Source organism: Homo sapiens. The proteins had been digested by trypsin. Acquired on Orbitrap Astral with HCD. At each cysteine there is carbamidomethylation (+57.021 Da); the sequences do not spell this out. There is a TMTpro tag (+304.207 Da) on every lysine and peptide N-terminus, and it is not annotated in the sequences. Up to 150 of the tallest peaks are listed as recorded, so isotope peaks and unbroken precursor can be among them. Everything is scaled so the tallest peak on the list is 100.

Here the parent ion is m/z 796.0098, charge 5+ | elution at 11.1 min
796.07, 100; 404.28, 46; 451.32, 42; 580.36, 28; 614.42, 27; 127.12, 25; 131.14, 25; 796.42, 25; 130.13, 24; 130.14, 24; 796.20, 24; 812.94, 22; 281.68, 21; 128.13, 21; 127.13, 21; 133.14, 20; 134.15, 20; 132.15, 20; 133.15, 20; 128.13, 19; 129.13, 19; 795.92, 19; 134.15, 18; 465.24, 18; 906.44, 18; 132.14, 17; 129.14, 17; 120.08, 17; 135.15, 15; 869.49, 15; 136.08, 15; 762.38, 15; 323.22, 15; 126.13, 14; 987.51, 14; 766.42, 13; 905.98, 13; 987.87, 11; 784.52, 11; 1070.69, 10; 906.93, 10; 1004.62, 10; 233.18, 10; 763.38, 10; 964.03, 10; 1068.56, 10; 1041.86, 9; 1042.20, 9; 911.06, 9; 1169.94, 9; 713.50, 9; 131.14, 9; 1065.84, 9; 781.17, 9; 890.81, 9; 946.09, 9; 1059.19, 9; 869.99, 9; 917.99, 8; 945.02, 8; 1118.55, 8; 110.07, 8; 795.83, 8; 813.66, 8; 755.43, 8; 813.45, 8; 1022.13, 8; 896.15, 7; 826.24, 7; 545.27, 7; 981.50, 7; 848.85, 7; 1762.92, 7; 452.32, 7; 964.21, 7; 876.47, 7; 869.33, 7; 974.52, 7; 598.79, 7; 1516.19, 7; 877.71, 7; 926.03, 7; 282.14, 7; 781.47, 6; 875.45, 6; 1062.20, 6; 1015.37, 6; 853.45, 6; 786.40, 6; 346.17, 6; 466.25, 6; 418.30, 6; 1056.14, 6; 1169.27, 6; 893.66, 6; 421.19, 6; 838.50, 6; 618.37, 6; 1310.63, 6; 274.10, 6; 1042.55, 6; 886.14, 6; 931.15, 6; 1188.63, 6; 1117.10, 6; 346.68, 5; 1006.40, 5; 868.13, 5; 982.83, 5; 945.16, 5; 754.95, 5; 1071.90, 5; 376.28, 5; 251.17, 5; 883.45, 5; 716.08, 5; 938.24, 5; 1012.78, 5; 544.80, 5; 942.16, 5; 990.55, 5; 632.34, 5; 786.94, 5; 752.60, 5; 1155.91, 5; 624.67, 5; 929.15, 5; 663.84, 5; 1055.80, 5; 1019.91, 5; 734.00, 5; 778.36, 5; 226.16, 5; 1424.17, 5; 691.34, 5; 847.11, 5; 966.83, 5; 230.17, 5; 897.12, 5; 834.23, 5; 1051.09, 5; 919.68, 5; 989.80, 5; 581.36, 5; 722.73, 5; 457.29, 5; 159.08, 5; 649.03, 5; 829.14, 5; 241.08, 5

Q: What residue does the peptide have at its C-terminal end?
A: The residue is lysine (K).

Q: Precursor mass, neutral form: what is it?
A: With 1.00728 as the proton mass, (m/z − 1.00728) × 5 = 3975.013 Da.

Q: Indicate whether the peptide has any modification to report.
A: No, nothing to report.

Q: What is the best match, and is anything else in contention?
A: VPLVAPEDLRDDIIENAPTTHTEEYSGEEK, probability 0.99

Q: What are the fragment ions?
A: 404.28 b1, 451.32 y1, 580.36 y2, 614.42 b3, 127.12 reporter ion, 131.14 reporter ion, 130.13 reporter ion, 130.14 reporter ion, 812.94 b12++, 281.68 y2-H2O++, 128.13 reporter ion, 127.13 reporter ion, 133.14 reporter ion, 134.15 reporter ion, 132.15 reporter ion, 133.15 reporter ion, 128.13 reporter ion, 129.13 reporter ion, 134.15 reporter ion, 906.44 y13++, 132.14 reporter ion, 129.14 reporter ion, 135.15 reporter ion, 869.49 b13++, 136.08 Y immonium, 126.13 reporter ion, 987.51 b24+++, 766.42 y4, 784.52 b5, 906.93 y13++ isotope, 1041.86 b25+++, 1042.20 b25+++ isotope, 713.50 b4, 131.14 reporter ion, 869.99 b13++ isotope, 110.07 H immonium, 755.43 b11++, 813.45 b12++ isotope, 452.32 y1 isotope, 926.03 b14++, 853.45 y5, 274.10 int SGE, 376.28 a1, 990.55 b15++, 226.16 y1++, 581.36 y2 isotope